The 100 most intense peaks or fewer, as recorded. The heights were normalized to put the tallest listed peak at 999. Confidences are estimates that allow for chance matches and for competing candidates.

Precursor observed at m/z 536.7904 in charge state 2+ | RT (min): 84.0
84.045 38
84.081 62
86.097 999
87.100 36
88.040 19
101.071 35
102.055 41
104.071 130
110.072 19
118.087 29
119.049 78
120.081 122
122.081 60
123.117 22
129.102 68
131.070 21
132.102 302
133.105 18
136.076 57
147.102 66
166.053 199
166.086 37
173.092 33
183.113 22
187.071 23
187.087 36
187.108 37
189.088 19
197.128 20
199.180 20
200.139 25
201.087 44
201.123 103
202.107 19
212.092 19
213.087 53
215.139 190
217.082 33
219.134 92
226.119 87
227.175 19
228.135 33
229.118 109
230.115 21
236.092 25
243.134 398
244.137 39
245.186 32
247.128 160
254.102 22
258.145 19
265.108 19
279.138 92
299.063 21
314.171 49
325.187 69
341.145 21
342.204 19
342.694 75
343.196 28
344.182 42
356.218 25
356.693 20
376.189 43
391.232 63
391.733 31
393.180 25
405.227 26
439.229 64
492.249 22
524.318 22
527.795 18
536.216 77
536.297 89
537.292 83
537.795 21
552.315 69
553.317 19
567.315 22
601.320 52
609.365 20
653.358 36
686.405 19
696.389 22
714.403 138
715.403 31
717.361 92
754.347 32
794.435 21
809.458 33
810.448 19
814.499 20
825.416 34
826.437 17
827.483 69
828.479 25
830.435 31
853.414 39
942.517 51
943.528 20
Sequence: LEIPQVNIM(ox) (confidence 99%)
Mods: oxidation on M9
Chemical formula: C47H81N11O15S
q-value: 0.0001
Species: Homo sapiens
Precursor neutral mass: 1071.566 Da
Peaks accounted for: 84.045 -> immonium E-H2O; 86.097 -> immonium L/I; 87.100 -> immonium L/I 13C; 101.071 -> immonium Q; 102.055 -> immonium E; 166.053 -> y1+; 215.139 -> a2+; 243.134 -> b2+; 244.137 -> b2+ 13C; 279.138 -> y2+; 325.187 -> int PQV; 356.218 -> b3+; 393.180 -> y3+; 439.229 -> int PQVN; 492.249 -> y4+; 552.315 -> int PQVNI; 553.317 -> int PQVNI 13C; 653.358 -> y6-CH4SO+; 717.361 -> y6+; 794.435 -> b7+; 830.435 -> y7+

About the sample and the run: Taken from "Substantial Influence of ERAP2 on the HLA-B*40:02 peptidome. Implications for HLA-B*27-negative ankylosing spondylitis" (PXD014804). Taxonomy: Homo sapiens. Sample details: strain: HMy2.C1R transfected with HLA-B*40:02; material: B lymphoblastoid cells; extract: HLA class I-bound peptides (W6/32 immunoaffinity, acid elution). The peptides were not produced by a protease digestion step. Mass spectrometer Q Exactive, fragmentation HCD.